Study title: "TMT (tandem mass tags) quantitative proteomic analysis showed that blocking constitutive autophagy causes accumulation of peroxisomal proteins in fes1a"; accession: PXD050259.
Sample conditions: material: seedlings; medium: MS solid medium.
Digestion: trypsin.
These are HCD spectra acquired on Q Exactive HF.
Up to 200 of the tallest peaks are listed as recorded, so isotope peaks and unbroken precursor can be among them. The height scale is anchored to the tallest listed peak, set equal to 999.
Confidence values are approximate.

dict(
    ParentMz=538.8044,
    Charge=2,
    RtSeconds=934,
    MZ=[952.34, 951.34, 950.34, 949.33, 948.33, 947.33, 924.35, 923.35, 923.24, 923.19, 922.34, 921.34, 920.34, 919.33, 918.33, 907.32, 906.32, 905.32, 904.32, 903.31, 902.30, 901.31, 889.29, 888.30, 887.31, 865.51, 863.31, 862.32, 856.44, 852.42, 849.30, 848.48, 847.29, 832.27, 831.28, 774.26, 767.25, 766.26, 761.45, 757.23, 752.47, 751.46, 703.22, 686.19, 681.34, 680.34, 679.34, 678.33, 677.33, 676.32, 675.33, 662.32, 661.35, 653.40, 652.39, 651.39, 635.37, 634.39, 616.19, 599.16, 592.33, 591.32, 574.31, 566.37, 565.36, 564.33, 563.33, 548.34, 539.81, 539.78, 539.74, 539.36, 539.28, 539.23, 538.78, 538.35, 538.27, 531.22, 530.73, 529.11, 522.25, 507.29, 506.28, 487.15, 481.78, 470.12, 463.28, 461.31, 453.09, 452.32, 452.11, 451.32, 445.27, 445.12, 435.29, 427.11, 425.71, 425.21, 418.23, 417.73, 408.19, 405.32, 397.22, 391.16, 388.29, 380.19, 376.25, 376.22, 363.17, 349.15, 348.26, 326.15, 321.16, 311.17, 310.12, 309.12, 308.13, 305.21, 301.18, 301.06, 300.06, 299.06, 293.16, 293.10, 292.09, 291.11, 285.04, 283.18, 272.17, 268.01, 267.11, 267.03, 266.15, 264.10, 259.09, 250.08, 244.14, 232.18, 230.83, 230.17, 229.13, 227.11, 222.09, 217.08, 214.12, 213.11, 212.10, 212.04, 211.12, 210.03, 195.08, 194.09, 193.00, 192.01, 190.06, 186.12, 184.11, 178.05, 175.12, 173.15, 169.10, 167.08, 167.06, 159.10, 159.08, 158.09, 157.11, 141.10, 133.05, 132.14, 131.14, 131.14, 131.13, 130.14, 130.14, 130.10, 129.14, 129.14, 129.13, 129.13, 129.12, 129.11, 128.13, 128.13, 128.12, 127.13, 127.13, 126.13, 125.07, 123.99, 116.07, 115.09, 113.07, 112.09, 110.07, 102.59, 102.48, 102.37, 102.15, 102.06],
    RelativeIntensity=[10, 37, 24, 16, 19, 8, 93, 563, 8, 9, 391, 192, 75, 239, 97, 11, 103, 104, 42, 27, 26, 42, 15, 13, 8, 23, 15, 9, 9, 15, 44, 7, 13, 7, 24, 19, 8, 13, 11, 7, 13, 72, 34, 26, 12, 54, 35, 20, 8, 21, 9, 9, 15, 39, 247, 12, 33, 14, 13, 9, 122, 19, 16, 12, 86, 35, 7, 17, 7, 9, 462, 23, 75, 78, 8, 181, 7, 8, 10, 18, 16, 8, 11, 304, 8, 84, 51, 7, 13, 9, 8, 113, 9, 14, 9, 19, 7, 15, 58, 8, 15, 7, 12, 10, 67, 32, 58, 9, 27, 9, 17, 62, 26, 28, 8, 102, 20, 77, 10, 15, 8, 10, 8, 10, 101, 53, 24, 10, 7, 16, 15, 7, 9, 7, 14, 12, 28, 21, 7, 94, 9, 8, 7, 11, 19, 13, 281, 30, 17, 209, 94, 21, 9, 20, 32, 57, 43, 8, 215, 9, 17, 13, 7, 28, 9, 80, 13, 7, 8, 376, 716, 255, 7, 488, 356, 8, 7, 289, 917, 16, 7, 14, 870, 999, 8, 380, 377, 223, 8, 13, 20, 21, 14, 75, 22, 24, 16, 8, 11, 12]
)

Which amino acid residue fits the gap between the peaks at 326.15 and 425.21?
The observed gap, 99.06, agrees with the residue mass of valine (V), 99.07.

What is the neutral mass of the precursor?
1075.594 Da, from (m/z − 1.00728) × 2.

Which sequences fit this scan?
1) NPNVSNK[TMTpro] 98%

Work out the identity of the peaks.
451.32 → y1
565.36 → y2
652.39 → y3
751.46 → y4
865.51 → y5
481.78 → y6²⁺
212.10 → b2
326.15 → b3
425.21 → b4
548.34 → y2-NH3
634.39 → y3-H2O
635.37 → y3-NH3
848.48 → y5-NH3
194.09 → b2-H2O
195.08 → b2-NH3
308.13 → b3-H2O
309.12 → b3-NH3
408.19 → b4-NH3
184.11 → a2
397.22 → a4
311.17 → internal PNV
305.21 → intact tag
126.13 → reporter
127.13 → reporter
127.13 → reporter
128.13 → reporter
128.13 → reporter
129.13 → reporter
129.13 → reporter
129.14 → reporter
129.14 → reporter
130.14 → reporter
130.14 → reporter
131.13 → reporter
131.14 → reporter
131.14 → reporter
132.14 → reporter
213.11 → b2 iso1
310.12 → b3-NH3 iso1
452.32 → y1 iso1
566.37 → y2 iso1
653.40 → y3 iso1
752.47 → y4 iso1

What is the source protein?
(thale cress) hypothetical protein (AT9943_LOCUS13433, A0A7G2ET83), residues 292 to 298; number of other genes with the same peptide: 5.

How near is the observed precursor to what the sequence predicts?
The error is -0.4 ppm, given a calculated m/z of 538.8046.